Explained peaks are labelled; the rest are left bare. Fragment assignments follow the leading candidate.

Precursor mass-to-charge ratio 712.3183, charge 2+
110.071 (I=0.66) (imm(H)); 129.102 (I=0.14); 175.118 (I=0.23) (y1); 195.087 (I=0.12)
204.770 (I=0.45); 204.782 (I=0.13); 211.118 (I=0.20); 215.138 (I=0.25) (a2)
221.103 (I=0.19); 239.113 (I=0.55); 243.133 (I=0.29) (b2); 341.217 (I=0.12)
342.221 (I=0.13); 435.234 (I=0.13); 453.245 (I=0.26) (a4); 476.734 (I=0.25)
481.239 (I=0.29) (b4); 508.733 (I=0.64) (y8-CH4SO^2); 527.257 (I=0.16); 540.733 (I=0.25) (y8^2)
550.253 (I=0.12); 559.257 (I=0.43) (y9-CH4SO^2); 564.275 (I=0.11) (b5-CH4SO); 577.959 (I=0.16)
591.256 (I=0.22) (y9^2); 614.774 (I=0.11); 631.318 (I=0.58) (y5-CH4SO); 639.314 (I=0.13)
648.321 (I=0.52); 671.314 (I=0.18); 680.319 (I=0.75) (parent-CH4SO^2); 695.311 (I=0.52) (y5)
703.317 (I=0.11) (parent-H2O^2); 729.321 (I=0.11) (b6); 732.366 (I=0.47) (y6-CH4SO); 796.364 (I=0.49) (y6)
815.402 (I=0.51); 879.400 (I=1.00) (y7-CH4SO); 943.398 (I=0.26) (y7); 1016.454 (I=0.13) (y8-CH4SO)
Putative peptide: LETHM(ox)TPEM(ox)FR
Assignment confidence: 0.99
Lower-ranked matches: nothing close
Mass error: -3.6 ppm
Intensity explained: 65%
Bonds covered: 6 of 10
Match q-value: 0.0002
Precursor neutral mass: 1422.622 Da

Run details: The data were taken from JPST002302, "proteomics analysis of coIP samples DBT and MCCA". The specimen is from Mus musculus. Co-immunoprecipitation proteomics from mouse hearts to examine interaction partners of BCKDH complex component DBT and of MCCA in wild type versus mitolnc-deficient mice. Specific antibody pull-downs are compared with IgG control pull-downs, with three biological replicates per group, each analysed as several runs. Digest: trypsin. Run on Q Exactive, fragmented with HCD.